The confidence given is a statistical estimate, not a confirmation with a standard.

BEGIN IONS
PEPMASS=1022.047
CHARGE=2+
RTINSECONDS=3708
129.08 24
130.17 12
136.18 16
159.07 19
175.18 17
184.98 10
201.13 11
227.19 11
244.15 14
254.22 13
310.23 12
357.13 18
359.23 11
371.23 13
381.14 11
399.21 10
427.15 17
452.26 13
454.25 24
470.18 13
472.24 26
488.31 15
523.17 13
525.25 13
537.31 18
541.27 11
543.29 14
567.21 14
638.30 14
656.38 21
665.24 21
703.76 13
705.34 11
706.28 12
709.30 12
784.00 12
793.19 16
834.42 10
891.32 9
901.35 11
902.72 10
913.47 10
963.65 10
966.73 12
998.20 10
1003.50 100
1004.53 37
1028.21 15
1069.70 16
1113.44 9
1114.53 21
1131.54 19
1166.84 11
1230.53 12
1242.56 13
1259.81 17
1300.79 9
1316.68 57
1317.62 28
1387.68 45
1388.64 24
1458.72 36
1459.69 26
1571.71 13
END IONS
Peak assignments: y1-18 at 129.08, imm. W at 159.07, b2 at 184.98, b3 at 371.23, b4-18 at 454.25, b4 at 472.24, y5 at 537.31, b5-18 at 567.21, b6-18 at 638.30, b6 at 656.38, y6 at 665.24, b7-18 at 709.30, y9 at 1003.50, y9 isotope at 1004.53, y10-17 at 1114.53, y10 at 1131.54, y11-17 at 1242.56, y12 at 1316.68, y12 isotope at 1317.62, y13 at 1387.68, y13 isotope at 1388.64, y14 at 1458.72, y14 isotope at 1459.69, y15 at 1571.71
Suggested sequence: LAWTLAAGQQPLQQSTTTK (confidence 99%)
Backbone bonds with an ion: 10 of 18
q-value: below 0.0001
Neutral mass: 2042.079 Da

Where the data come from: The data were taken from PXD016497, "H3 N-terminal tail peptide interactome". In terms of species, the sample is from Xenopus laevis. Sample conditions: material: egg extract; extract: biotinylated H3.3 N-terminal tail peptide pull-down, streptavidin beads. Enzymatic digestion was performed using trypsin. The spectra come from Orbitrap Fusion, and fragmentation was by HCD. Fragment masses are of low resolution, good to about 0.5 m/z.